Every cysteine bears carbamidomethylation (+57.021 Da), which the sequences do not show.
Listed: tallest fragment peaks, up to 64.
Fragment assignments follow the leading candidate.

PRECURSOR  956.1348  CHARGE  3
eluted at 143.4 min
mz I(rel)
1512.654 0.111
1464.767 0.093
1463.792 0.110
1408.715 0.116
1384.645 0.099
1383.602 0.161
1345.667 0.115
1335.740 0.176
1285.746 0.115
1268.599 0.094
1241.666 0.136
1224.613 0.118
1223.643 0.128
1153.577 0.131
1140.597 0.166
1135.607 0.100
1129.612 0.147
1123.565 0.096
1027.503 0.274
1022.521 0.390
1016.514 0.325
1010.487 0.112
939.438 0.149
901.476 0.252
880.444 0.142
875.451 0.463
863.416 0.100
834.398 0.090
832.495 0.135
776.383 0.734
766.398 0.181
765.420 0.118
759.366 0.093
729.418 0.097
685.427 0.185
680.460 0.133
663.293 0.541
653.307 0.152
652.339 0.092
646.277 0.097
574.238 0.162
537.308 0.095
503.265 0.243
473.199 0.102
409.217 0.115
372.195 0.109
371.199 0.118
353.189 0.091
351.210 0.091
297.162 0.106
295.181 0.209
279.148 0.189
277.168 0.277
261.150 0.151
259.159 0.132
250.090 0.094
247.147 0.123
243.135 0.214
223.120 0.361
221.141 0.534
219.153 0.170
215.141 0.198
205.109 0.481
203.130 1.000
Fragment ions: 503.265 -> y(4) | 663.293 -> y(5) +C | 776.383 -> y(6) +L | 875.451 -> y(7) +V | 1022.521 -> y(8) +F | 1153.577 -> y(9) +M | 1268.599 -> y(10) +D | 1383.602 -> y(11) +D | 1512.654 -> y(12) +E | 247.147 -> b(2) +VF | 653.307 -> b(5) +DQY | 766.398 -> b(6) +L | 880.444 -> b(7) +N | 1027.503 -> b(8) +F | 1140.597 -> b(9) +I | 372.195 -> y(3)-NH3 | 646.277 -> y(5)-NH3 | 759.366 -> y(6)-NH3 | 473.199 -> b(4)-NH3 | 863.416 -> b(7)-NH3 | 1010.487 -> b(8)-NH3 | 1123.565 -> b(9)-NH3 | 1223.643 -> b(10)-H2O | 1224.613 -> b(10)-NH3 | 219.153 -> a(2)
Sequence: VFDQYLNFITLEDDMFVLCNQNK
ID confidence: very likely
Other candidates: none in contention
Modifications: only the fixed ones; Molecular formula: C129H192N30O40S2; Precursor mass error: +16.5 ppm; Share of listed intensity explained: 40%; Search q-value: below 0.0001; Protein: Sec1 family domain-containing protein 1 (SCFD1, Q8WVM8); Location: 146-168; Neutral mass: 2865.383 Da; Residues whose order the peaks leave open: V1-F2, D3-Y5, T10-L11, N20-K23

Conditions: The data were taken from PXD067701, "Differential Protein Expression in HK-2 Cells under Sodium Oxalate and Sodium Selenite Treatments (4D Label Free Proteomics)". The biological source of the sample is Homo sapiens. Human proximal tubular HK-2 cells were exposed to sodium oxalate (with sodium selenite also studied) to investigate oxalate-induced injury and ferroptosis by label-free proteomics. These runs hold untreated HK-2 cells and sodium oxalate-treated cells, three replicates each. Recorded for this sample: strain: HK-2; material: cells. The proteins were cleaved with trypsin. Spectra from Q Exactive, fragmentation method HCD.